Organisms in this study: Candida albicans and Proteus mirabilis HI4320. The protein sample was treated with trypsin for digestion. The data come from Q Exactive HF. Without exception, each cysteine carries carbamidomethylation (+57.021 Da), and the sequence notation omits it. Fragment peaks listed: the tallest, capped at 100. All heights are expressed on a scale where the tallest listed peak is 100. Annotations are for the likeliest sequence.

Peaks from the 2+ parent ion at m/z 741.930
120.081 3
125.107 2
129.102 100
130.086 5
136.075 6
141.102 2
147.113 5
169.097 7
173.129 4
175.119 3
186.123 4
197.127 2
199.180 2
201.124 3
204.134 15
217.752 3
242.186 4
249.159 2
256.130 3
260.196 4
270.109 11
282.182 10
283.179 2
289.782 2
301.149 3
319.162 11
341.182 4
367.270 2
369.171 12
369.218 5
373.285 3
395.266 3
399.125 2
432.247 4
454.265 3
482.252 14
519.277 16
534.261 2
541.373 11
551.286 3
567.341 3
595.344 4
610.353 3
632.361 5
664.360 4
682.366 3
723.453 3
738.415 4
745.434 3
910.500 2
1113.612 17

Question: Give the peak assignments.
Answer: 147.113 -> y1, 204.134 -> y2, 319.162 -> y3, 432.247 -> y4, 519.277 -> y5, 632.361 -> y6, 1113.612 -> y11, 738.415 -> b8, 129.102 -> y1-H2O, 130.086 -> y1-NH3, 186.123 -> y2-H2O, 301.149 -> y3-H2O, 270.109 -> int PGD, 595.344 -> int PGDVLI

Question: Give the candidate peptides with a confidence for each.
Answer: AGIKPGDVLISIDGK (0.99)

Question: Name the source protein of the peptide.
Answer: Protease (degQ, B4EXL6, Proteus mirabilis), residues 311 to 325.

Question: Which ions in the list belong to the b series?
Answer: b8.

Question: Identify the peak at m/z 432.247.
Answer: That's y4 at m/z 432.247, in other words the last 4 residues (IDGK), charge 1+.

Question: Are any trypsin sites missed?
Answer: Zero missed sites.